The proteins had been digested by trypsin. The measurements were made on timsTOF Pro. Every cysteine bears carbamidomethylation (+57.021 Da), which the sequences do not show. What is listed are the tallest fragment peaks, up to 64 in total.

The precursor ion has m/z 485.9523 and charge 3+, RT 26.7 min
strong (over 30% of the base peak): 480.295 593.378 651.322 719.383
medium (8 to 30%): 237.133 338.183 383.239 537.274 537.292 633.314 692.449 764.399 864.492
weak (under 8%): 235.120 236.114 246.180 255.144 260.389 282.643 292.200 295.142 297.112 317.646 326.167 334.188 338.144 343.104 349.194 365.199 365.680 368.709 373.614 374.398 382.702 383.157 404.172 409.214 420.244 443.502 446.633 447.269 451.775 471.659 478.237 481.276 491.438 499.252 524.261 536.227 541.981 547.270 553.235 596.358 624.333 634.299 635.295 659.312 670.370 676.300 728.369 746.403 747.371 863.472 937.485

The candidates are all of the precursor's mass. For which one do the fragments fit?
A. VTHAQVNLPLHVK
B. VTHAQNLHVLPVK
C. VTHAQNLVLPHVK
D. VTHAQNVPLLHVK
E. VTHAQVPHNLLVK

C.

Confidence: 0.99
Identified fragments:
235.120,internal-PH
237.133,internal-HV
246.180,y2
317.646,b6-NH3^2
326.167,b6^2
334.188,internal-PHV
338.183,b3
382.702,b7^2
383.239,y3
409.214,b4
447.269,internal-VLPH
451.775,y8-NH3^2
480.295,y4
537.274,b5
593.378,y5
633.314,b6-H2O
634.299,b6-NH3
651.322,b6
670.370,y12-NH3^2
692.449,y6
746.403,b7-H2O
747.371,b7-NH3
764.399,b7
863.472,b8